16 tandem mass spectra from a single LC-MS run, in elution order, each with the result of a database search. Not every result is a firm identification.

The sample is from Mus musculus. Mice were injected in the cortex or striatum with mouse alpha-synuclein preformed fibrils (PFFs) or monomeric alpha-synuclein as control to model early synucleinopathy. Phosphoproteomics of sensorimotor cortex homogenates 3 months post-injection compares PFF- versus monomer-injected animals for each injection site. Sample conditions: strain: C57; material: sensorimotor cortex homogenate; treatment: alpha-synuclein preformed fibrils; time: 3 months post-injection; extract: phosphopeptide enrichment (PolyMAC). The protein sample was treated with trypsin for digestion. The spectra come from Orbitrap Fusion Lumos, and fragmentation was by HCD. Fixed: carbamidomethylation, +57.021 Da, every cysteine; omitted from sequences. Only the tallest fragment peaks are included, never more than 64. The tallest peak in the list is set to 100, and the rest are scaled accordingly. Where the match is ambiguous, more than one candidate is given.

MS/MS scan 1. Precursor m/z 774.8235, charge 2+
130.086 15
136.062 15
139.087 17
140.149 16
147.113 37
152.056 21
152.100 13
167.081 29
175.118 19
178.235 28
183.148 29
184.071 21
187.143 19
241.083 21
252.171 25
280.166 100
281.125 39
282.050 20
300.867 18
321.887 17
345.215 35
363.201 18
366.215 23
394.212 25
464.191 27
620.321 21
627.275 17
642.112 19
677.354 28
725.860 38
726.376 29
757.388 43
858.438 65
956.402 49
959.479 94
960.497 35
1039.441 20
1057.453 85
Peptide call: GGS(ph)PLTTTQGGS(ph)PTK (confidence 90%) / GGS(ph)PLTTT(ph)QGGSPTK (confidence 10%)
Modified residues: phosphorylation on S3 and phosphorylation on S12
Precursor error: +3.5 ppm
Protein match: Catenin delta-2 (Ctnnd2, O35927)
Identified fragments (top candidate):
130.086 → y1-NH3
147.113 → y1
184.071 → b3-H3PO4
281.125 → b4-H3PO4
282.050 → b3
345.215 → y3
394.212 → b5-H3PO4
757.388 → y8-H3PO4
858.438 → y9-H3PO4
956.402 → y9
959.479 → y10-H3PO4
1039.441 → y10-H2O
1057.453 → y10

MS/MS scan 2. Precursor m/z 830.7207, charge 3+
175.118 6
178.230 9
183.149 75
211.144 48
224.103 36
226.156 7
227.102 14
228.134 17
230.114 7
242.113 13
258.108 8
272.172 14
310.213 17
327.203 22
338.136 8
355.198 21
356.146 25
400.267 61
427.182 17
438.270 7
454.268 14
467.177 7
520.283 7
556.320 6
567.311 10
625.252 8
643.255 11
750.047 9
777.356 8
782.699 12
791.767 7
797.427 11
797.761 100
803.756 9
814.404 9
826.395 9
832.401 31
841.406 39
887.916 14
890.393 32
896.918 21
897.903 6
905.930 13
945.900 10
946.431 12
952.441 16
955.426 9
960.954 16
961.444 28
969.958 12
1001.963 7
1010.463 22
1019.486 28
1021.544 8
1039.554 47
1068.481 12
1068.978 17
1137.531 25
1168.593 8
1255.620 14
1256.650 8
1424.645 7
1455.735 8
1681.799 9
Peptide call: GSPIVQEPEEASEPKEESS(ph)PRK (confidence 90%) / GSPIVQEPEEASEPKEES(ph)SPRK (confidence 5%)
Modified residues: phosphorylation on S19
Precursor error: +3.2 ppm
Protein match: Ankyrin-2 (Ank2, Q8C8R3)
Identified fragments (top candidate):
224.103 → b3-H2O
242.113 → b3
310.213 → internal PIV
327.203 → a4
338.136 → internal EPE-H2O
355.198 → b4
356.146 → internal EPE
400.267 → y3
427.182 → internal PEEA
438.270 → internal PIVQ
454.268 → b5
520.283 → y9-H3PO4++
556.320 → y5-H3PO4
567.311 → internal PIVQE
643.255 → internal PEEASE
782.699 → y20+++
814.404 → y7-H3PO4
841.406 → y15-H3PO4++
890.393 → y15++
905.930 → y16-H3PO4++
969.958 → y17-H3PO4++
1019.486 → y18-H3PO4++
1039.554 → y9-H3PO4
1068.481 → y18++
1068.978 → y18++ 13C
1168.593 → y10-H3PO4
1255.620 → y11-H3PO4
1424.645 → y12
1681.799 → y15-H3PO4

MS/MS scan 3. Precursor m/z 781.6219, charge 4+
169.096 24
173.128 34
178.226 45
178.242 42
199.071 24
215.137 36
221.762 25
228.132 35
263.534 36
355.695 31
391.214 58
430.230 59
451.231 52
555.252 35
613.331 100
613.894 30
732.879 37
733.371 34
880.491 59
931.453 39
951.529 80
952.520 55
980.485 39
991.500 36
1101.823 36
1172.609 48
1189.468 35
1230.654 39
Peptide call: KAEAAAAPAVAPGPAQPGHVS(ph)PTPATTS(ph)PGEK (confidence 15%) / KAEAAAAPAVAPGPAQPGHVSPT(ph)PATTS(ph)PGEK (confidence 15%) / KAEAAAAPAVAPGPAQPGHVS(ph)PT(ph)PATTSPGEK (confidence 10%)
Identified fragments (top candidate):
355.695 → b8++
391.214 → b9++
430.230 → y4
451.231 → internal PGPAQ
613.331 → b7
880.491 → b10
951.529 → b11

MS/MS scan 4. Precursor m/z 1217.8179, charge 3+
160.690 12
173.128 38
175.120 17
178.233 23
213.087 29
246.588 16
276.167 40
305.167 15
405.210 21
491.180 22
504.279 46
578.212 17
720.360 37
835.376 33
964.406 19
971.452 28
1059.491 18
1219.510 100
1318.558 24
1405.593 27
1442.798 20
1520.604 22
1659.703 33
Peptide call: TVSTQHSTESQDNDQPDYDSVAS(ph)DEDTDVETR (confidence 90%)
Modified residues: phosphorylation on S23
Precursor error: +0.8 ppm
Protein match: ARF GTPase-activating protein GIT2 (Git2, Q9JLQ2)
Identified fragments:
173.128 → a2
175.120 → y1
213.087 → internal PD
276.167 → y2
405.210 → y3
491.180 → internal PDYD
504.279 → y4
578.212 → internal PDYDS
720.360 → y6
835.376 → y7
964.406 → y8
971.452 → b9
1219.510 → y11-H3PO4
1318.558 → y12-H3PO4
1405.593 → y13-H3PO4

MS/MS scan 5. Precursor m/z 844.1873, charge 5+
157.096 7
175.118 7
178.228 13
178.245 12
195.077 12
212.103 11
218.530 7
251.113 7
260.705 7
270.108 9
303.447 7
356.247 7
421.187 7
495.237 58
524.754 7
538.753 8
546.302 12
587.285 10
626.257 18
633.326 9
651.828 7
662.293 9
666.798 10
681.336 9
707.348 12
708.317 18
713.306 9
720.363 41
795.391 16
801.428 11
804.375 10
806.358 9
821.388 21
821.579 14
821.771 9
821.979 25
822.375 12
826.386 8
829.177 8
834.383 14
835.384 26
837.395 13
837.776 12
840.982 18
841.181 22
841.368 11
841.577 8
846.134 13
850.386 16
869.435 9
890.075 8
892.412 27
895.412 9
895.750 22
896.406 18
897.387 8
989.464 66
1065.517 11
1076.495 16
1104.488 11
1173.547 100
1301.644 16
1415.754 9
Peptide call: NPGSTNHIPFHEDSPCGSQNSSEHSVIKPSPGDSSGNLSR (confidence 90%)
Modified residues: only the fixed ones
Precursor error: +2.4 ppm
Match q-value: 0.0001
Protein match: WD repeat-containing protein 47 (Wdr47, Q8CGF6)
Identified fragments:
175.118 → y1
195.077 → b2-NH3
212.103 → b2
251.113 → b3-H2O
270.108 → internal PGD
495.237 → y10++
524.754 → b10-NH3++
538.753 → y11++
546.302 → y5
587.285 → y12++
626.257 → internal PFHED
633.326 → y6
708.317 → b7
720.363 → y7
804.375 → b8-NH3
821.388 → b8
835.384 → y8
869.435 → y17++
892.412 → y9
895.412 → y26+++
895.750 → y26+++ 13C
989.464 → y10
1065.517 → b10
1076.495 → y11
1173.547 → y12
1301.644 → y13

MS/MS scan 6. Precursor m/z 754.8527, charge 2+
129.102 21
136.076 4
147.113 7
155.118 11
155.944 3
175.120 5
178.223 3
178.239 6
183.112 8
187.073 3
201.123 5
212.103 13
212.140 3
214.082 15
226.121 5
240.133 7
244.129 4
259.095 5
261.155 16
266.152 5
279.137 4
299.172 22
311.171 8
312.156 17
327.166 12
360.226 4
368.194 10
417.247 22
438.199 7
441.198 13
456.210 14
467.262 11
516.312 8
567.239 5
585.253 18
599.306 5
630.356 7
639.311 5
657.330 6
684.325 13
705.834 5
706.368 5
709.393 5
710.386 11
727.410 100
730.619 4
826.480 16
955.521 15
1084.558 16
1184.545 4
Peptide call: SGS(ph)LEEVPNVGVNK (confidence 80%) / S(ph)GSLEEVPNVGVNK (confidence 20%)
Protein match: Biliverdin reductase A (Blvra, Q9CY64)
Identified fragments (top candidate):
129.102 → y1-H2O
147.113 → y1
212.103 → internal PN
214.082 → b3-H3PO4
244.129 → y2-NH3
259.095 → internal EE
261.155 → y2
311.171 → internal VPN
327.166 → b4-H3PO4
360.226 → y3
368.194 → internal PNVG
417.247 → y4
456.210 → b5-H3PO4
467.262 → internal PNVGV
516.312 → y5
585.253 → b6-H3PO4
630.356 → y6
684.325 → b7-H3PO4
710.386 → y7-NH3
727.410 → y7
826.480 → y8
955.521 → y9
1084.558 → y10

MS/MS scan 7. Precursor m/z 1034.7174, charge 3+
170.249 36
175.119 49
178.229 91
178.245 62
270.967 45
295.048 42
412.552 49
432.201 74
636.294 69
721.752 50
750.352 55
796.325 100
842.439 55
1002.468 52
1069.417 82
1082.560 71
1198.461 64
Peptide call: DGDRVCGPS(ph)SSFGEEDEEDSACGFCPR (confidence 20%) / DGDRVCGPSS(ph)SFGEEDEEDSACGFCPR (confidence 20%) / DGDRVCGPSSS(ph)FGEEDEEDSACGFCPR (confidence 20%)
Identified fragments (top candidate):
175.119 → y1
432.201 → y3
636.294 → y5
796.325 → y6
1069.417 → y9
1198.461 → y10

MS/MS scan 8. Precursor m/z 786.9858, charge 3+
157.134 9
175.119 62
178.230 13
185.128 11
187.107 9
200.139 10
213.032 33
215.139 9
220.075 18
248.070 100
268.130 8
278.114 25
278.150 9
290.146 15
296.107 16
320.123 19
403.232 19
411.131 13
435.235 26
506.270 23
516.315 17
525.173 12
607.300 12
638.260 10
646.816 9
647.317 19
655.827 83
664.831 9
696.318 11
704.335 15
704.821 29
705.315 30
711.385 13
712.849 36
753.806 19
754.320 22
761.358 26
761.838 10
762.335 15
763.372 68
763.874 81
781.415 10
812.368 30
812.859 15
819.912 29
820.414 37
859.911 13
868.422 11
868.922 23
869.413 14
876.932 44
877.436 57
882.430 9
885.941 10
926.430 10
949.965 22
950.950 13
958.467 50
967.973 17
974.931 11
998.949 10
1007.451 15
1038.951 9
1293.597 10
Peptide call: SCYNLTNPS(ph)DSGRGS(ph)SLLDR (confidence 20%) / SCYNLTNPSDSGRGS(ph)S(ph)LLDR (confidence 20%) / SCYNLTNPSDS(ph)GRGS(ph)SLLDR (confidence 15%) / SCYNLTNPS(ph)DSGRGSS(ph)LLDR (confidence 15%)
Identified fragments (top candidate):
175.119 → y1
220.075 → a2
248.070 → b2
290.146 → y2
403.232 → y3
411.131 → b3
516.315 → y4
525.173 → b4
638.260 → b5
704.821 → y13-H3PO4++
753.806 → y13++
754.320 → prec-H3PO4+++
761.838 → y14-H3PO4++
762.335 → y14-H3PO4++ 13C
812.368 → y15-H3PO4++
1007.451 → y18-H3PO4++

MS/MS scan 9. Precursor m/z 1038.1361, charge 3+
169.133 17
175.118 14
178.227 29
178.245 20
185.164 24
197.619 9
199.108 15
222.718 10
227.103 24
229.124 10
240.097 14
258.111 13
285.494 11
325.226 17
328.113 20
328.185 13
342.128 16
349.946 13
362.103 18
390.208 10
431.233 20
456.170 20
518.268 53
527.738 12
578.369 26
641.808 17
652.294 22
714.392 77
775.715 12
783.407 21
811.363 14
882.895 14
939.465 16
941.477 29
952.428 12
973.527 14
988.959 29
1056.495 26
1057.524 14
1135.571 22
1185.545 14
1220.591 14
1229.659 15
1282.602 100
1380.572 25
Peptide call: (pyro)-QSEQPVKPVGPVMDDAAPEDSAS(ph)PVSQQR (confidence 98%)
Modified residues: cyclisation to pyroglutamate on the N-terminus and phosphorylation on S23
Precursor error: +0.3 ppm
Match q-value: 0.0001
Identified fragments:
175.118 → y1
199.108 → internal PE-CO
227.103 → internal PE
240.097 → internal EQ-H2O
258.111 → internal EQ
328.113 → b3
342.128 → internal PED
362.103 → internal MDD
431.233 → y3
456.170 → b4
518.268 → y4
578.369 → internal PVKPVG
641.808 → y12-H3PO4++
652.294 → b6
714.392 → y6
783.407 → y7-H3PO4
941.477 → y9-H3PO4
952.428 → y8
1056.495 → y10-H3PO4
1185.545 → y11-H3PO4
1229.659 → b12
1282.602 → y12-H3PO4
1380.572 → y12

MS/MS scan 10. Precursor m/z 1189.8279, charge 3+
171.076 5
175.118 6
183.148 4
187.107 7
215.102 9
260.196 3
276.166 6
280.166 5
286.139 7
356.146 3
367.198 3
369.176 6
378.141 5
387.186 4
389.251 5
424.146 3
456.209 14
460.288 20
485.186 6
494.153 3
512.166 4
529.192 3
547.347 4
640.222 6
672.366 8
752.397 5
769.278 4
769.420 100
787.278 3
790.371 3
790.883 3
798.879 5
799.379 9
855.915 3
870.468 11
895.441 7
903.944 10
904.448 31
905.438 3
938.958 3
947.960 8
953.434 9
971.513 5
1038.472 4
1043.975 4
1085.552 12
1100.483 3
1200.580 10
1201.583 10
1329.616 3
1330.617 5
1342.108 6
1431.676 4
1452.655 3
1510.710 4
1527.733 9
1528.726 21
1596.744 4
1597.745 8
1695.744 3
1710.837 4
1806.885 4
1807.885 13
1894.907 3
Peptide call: ESES(ph)DQEPEEEIGMTSEKNDETESTETSVLK (confidence 35%) / ES(ph)ESDQEPEEEIGMTSEKNDETESTETSVLK (confidence 25%)
Identified fragments (top candidate):
260.196 → y2
547.347 → y5
787.278 → b7-H3PO4
790.883 → y14++
1342.108 → y24++
1452.655 → y13

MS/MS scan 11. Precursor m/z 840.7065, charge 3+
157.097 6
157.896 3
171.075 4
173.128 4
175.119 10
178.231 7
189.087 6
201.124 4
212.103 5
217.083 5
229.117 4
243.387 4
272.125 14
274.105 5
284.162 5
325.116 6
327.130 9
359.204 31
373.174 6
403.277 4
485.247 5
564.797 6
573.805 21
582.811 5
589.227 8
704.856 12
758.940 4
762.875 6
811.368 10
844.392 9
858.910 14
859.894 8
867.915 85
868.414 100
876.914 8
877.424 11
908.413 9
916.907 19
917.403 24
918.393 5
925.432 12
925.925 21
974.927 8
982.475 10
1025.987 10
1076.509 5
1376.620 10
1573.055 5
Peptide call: VGDTSLDPNDFDFTVTGRGS(ph)PSR (confidence 90%)
Modified residues: phosphorylation on S20
Precursor error: +0.4 ppm
Protein match: Methyl-CpG-binding protein 2 (Mecp2, Q9Z2D6)
Identified fragments:
157.097 → b2
175.119 → y1
272.125 → b3
274.105 → internal GDT
327.130 → internal DPN
359.204 → y3
373.174 → b4
485.247 → y5-H3PO4
573.805 → y11-H3PO4++
589.227 → internal PNDFD
704.856 → y13-H3PO4++
811.368 → y14++
867.915 → y16-H3PO4++
868.414 → y16-H3PO4++ 13C
916.907 → y16++
917.403 → y16++ 13C
925.432 → y17-H3PO4++

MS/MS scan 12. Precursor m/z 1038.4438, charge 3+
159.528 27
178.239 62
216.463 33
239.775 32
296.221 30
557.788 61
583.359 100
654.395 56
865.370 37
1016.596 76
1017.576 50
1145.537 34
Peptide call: EMAPQSQPQEELEM(ox)GS(ph)MPS(ph)PVAPLPTR (confidence 25%) / EM(ox)APQS(ph)QPQEELEMGSMPS(ph)PVAPLPTR (confidence 10%) / EMAPQSQPQEELEMGS(ph)M(ox)PS(ph)PVAPLPTR (confidence 10%) / EM(ox)APQSQPQEELEMGS(ph)MPS(ph)PVAPLPTR (confidence 10%)
Identified fragments (top candidate):
557.788 → y10++
583.359 → y5
654.395 → y6
1016.596 → y10-H3PO4

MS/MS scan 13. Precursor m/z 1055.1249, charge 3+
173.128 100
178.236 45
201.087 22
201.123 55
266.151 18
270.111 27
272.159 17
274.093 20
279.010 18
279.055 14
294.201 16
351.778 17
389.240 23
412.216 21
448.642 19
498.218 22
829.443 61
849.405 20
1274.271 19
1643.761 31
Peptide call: SLAES(ph)IDEALNCHPSGPMSEEPGSAQLEK (confidence 45%) / SLAESIDEALNCHPSGPMS(ph)EEPGSAQLEK (confidence 5%)
Identified fragments (top candidate):
173.128 → a2
201.087 → internal AE
201.123 → b2
272.159 → b3
389.240 → y3
829.443 → y8
1643.761 → y16

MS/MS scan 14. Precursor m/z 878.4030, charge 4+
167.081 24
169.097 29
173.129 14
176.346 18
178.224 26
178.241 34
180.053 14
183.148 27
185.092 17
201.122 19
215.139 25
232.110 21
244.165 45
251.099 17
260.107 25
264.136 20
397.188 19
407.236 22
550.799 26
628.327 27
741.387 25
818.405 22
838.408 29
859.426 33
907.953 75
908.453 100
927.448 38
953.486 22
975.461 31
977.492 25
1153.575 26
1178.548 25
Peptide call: QM(ox)LAPTS(ph)PALM(ox)NGGQSPPAFQDALHTAMQYPK (confidence 30%) / QM(ox)LAPTSPALM(ox)NGGQS(ph)PPAFQDALHTAMQYPK (confidence 20%) / QM(ox)LAPT(ph)SPALM(ox)NGGQSPPAFQDALHTAMQYPK (confidence 5%)
Identified fragments (top candidate):
244.165 → y2
407.236 → y3
838.408 → y7
859.426 → y15++
907.953 → y16++
908.453 → y16++ 13C
975.461 → y8

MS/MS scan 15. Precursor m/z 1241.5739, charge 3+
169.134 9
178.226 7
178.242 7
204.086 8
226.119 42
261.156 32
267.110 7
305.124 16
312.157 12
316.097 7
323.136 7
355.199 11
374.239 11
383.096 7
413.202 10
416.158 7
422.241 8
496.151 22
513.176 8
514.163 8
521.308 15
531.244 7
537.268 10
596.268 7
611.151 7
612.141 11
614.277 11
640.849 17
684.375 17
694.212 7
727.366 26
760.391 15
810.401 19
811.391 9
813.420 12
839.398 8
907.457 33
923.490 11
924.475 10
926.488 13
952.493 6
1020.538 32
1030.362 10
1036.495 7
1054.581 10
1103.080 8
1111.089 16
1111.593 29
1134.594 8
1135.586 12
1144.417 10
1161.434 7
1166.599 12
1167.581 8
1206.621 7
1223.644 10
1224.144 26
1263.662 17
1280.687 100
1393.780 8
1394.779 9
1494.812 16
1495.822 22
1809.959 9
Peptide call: QS(ph)SMDSEGNFNPQPVDTSNITIPEKLEYFINK (confidence 45%) / QSS(ph)MDSEGNFNPQPVDTSNITIPEKLEYFINK (confidence 45%)
Protein match: Ryanodine receptor 2 (Ryr2, E9Q401)
Identified fragments (top candidate):
261.156 → y2
312.157 → internal PVD
355.199 → internal PEK
374.239 → y3
383.096 → b3
413.202 → internal PVDT
416.158 → b4-H3PO4
422.241 → internal PQPV
521.308 → y4
537.268 → internal PQPVD
611.151 → b5-H2O
612.141 → b5-NH3
614.277 → internal PVDTSN
640.849 → y10++
684.375 → y5
760.391 → internal PEKLEY
813.420 → y6
926.488 → y7
1054.581 → y8
1111.089 → y19++
1111.593 → y19++ 13C
1166.599 → y9-NH3
1223.644 → y21++
1224.144 → y21++ 13C
1263.662 → y10-NH3
1280.687 → y10
1393.780 → y11
1394.779 → y11 13C
1494.812 → y12
1495.822 → y12 13C

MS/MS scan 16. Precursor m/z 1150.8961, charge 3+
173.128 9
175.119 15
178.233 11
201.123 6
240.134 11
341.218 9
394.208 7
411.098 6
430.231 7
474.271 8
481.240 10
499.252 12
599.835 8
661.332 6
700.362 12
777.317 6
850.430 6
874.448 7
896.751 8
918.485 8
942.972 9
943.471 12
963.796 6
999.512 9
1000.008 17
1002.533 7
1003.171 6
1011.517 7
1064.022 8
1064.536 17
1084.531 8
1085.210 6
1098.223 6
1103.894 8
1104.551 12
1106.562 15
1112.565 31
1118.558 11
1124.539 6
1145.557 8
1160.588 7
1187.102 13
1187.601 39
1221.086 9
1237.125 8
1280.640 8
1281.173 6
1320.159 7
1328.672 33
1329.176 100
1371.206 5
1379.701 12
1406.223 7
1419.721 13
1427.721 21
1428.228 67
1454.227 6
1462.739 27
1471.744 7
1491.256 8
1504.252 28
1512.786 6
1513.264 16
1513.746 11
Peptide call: AEKTS(ph)PTPSVFVELGEEELEAVTARPEAVER (confidence 85%)
Modified residues: phosphorylation on S5
Precursor error: +1.8 ppm
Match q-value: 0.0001
Protein match: Bcl-2-like protein 13 (Bcl2l13, P59017)
Identified fragments:
175.119 → y1
430.231 → b4
474.271 → y4
499.252 → b5-H3PO4
599.835 → y11++
700.362 → y6
777.317 → b7-H2O
942.972 → y17++
943.471 → y17++ 13C
999.512 → y18++
1000.008 → y18++ 13C
1011.517 → y9-NH3
1064.022 → y19++
1104.551 → y20-H2O++
1187.102 → y21++
1320.159 → y24-NH3++
1328.672 → y24++
1329.176 → y24++ 13C
1427.721 → y26++
1428.228 → y26++ 13C